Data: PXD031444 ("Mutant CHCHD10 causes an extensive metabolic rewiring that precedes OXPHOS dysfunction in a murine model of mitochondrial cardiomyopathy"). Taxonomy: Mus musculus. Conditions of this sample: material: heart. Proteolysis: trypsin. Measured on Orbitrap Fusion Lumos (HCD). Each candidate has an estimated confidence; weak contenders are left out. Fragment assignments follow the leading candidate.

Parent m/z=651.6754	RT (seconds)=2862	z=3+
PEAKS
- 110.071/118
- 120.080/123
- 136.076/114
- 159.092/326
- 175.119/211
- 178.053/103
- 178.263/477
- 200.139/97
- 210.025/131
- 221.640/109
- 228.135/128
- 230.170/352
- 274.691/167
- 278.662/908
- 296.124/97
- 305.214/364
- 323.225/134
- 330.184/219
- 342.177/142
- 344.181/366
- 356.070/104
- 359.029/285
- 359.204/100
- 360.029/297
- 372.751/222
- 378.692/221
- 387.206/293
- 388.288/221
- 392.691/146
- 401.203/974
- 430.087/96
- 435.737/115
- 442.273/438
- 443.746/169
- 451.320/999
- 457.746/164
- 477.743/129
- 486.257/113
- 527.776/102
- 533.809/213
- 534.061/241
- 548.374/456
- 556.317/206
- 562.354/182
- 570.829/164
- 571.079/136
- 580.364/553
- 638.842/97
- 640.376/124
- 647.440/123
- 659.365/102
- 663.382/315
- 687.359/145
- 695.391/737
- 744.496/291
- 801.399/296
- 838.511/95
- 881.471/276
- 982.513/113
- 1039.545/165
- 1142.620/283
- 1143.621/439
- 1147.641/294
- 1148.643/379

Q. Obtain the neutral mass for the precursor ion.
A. With 1.00728 as the proton mass, (m/z − 1.00728) × 3 = 1952.004 Da.

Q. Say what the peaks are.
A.
| m/z | ion |
|---|---|
| 451.32 | y1+ |
| 580.36 | y2+ |
| 695.39 | y3+ |
| 881.47 | y4+ |
| 982.51 | y5+ |
| 1039.55 | y6+ |
| 442.27 | b1+ |
| 221.64 | b1++ |
| 556.32 | b2+ |
| 278.66 | b2++ |
| 687.36 | b3+ |
| 344.18 | b3++ |
| 801.40 | b4+ |
| 401.20 | b4++ |
| 457.75 | b5++ |
| 486.26 | b6++ |
| 562.35 | y2-H2O+ |
| 392.69 | b4-NH3++ |
| 477.74 | b6-NH3++ |
| 527.78 | b7-H2O++ |
| 659.37 | a3+ |
| 200.14 | internal NI-CO |
| 228.14 | internal NI |
| 110.07 | imm. H |
| 159.09 | imm. W |
| 305.21 | cleaved tag |

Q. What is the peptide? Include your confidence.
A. [+304.2071]-HNMNIGTWDEK[+304.2071]
Match probability: 99%

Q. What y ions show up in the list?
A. y1, y2, y3, y4, y5 and y6.

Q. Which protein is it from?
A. YTH domain-containing family protein 3 (Ythdf3, Q8BYK6), residues 272 to 282.